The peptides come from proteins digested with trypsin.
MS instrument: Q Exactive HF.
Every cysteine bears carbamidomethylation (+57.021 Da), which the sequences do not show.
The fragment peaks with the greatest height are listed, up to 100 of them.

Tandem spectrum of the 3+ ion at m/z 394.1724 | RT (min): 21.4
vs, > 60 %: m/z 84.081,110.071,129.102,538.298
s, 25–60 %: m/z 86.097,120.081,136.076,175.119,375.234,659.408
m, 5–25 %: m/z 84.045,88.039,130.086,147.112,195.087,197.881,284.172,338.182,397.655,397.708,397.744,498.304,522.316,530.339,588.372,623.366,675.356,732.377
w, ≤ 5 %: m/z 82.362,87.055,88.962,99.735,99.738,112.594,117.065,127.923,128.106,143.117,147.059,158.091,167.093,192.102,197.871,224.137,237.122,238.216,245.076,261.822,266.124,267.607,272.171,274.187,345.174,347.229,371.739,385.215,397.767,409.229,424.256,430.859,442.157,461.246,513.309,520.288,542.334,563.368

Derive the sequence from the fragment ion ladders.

The 3+ precursor at m/z 394.1724 corresponds to a neutral mass of 1179.495 Da.

Series: y; read from: C-terminus; start: water plus a proton (19.018):
y1 175.119: +156.101 = R
y2 274.187: +99.068 = V
y3 375.234: +101.047 = T
y4 538.298: +163.064 = Y
y5 675.356: +137.058 = H
y6 732.377: +57.021 = G
Step from the final y ion to the whole peptide (MH+): 448.13 = a gap that this step does not resolve

Sequence with mass gaps: [448.13]GHYTVR.

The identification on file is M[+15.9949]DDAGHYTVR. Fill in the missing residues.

M[+15.9949]DDA weighs 448.126, for the gap of 448.13.
Its calculated mass is 1179.498 Da, and the precursor gives 1179.495.

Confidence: high, 99%
Fragment matches: 88.04 = immonium D, 110.07 = immonium H, 136.08 = immonium Y, 158.09 = y1-NH3, 175.12 = y1, 266.12 = int AGH, 274.19 = y2, 338.18 = y5^2+, 375.23 = y3, 442.16 = b5-CH4SO, 520.29 = y4-H2O, 538.30 = y4, 675.36 = y5, 732.38 = y6